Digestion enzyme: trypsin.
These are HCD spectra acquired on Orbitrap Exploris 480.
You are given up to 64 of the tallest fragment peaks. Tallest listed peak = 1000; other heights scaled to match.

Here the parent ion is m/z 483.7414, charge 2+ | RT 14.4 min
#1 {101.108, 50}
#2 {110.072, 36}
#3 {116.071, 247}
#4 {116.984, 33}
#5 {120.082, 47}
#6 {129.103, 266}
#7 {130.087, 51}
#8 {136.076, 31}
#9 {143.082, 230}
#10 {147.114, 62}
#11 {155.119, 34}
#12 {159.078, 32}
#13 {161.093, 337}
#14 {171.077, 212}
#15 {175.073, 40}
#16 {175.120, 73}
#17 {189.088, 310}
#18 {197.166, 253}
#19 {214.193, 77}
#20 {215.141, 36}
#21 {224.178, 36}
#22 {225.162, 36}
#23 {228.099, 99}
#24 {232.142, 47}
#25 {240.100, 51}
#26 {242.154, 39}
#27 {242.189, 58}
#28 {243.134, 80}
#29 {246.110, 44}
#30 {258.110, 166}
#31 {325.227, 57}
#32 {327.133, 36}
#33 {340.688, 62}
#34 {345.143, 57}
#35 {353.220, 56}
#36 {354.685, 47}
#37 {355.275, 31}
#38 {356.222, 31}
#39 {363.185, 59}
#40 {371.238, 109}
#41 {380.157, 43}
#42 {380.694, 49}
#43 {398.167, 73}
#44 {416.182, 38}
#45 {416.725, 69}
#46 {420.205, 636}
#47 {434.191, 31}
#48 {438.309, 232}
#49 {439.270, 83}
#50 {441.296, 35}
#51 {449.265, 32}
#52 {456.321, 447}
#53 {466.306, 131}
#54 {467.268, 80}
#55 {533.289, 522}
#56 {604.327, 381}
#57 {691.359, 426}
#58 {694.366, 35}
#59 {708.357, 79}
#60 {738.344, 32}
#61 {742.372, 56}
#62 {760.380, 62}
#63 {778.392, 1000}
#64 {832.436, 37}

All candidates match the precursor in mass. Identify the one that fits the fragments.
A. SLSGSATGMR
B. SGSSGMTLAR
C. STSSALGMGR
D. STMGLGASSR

Answer: C, STSSALGMGR.

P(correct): 99%
Marked peaks:
159.078  int SA
161.093  a2
171.077  b2-H2O
175.073  int SS
175.120  y1
189.088  b2
228.099  int SSA-H2O
232.142  y2
246.110  int SSA
258.110  b3-H2O
345.143  b4-H2O
363.185  y3
380.694  y8-H2O++
416.182  b5-H2O
420.205  y4
434.191  b5
533.289  y5
604.327  y6
691.359  y7
760.380  y8-H2O
778.392  y8